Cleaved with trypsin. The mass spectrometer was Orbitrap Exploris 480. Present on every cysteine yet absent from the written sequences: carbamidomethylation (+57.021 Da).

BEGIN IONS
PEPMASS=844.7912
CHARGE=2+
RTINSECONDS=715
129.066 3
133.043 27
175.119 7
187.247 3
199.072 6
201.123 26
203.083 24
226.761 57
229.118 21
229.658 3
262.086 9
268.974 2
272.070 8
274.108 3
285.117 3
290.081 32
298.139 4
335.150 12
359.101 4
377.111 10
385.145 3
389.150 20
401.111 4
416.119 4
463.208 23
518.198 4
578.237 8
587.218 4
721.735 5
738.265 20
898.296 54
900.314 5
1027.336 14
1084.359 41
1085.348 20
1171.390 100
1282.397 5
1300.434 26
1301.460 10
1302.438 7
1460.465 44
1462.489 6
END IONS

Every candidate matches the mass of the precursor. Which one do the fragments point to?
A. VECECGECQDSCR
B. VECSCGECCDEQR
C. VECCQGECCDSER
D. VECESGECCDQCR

Candidate D: VECESGECCDQCR. A count of matched b and y ions gives 8 for A, 5 for B, 5 for C and 13 for D.

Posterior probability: 0.99
Assignments: 1171.390 = y(9); 898.296 = y(6); 1460.465 = y(11); 1084.359 = y(8); 290.081 = internal EC; 133.043 = Imm-C(cam); 1300.434 = y(10); 201.123 = a(2); 463.208 = y(3); 229.118 = b(2); 389.150 = b(3); 738.265 = y(5); 1027.336 = y(7); 335.150 = y(2); 377.111 = internal CES; 262.086 = internal EC-CO; 272.070 = internal EC-H2O; 578.237 = y(4); 175.119 = y(1); 721.735 = y(11)-H2O^2+; 359.101 = internal CES-H2O; 587.218 = b(5)-H2O